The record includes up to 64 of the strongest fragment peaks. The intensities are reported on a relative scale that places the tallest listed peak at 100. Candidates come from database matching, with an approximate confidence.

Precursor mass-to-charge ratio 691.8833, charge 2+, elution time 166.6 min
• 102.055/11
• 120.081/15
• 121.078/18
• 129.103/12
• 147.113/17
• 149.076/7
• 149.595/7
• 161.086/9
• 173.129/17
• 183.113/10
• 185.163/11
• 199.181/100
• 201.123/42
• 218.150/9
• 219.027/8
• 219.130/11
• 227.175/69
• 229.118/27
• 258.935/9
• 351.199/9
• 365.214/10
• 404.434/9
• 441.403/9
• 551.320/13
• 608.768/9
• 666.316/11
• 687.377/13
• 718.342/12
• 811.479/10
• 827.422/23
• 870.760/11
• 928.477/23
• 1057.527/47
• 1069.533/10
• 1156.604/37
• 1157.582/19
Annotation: 147.113 is y1; 351.199 is y3; 551.320 is y5; 827.422 is y7; 928.477 is y8; 1057.527 is y9; 1156.604 is y10; 227.175 is b2; 129.103 is y1-H2O; 199.181 is a2; 173.129 is int(SL-CO); 183.113 is int(SL-H2O); 201.123 is int(SL); 229.118 is int(VE); 102.055 is imm(E); 120.081 is imm(F)
Sequences that fit:
#1 ILVETFESLGFK	99%
Modifications: none; Theoretical neutral mass: 1381.7493 Da; Cleavages seen: 7 of 11; Measured neutral mass: 1381.752 Da

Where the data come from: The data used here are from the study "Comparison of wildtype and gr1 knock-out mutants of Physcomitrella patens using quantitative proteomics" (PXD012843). Source organism: Physcomitrium patens. Sample conditions: material: protonema; treatment: high light; time: 1 h; mixed genotypes: wild type background (plastid roGFP2 sensor line) and gr1 knockout. Digestion: trypsin. Instrument used: Q Exactive. Fragmentation used: HCD.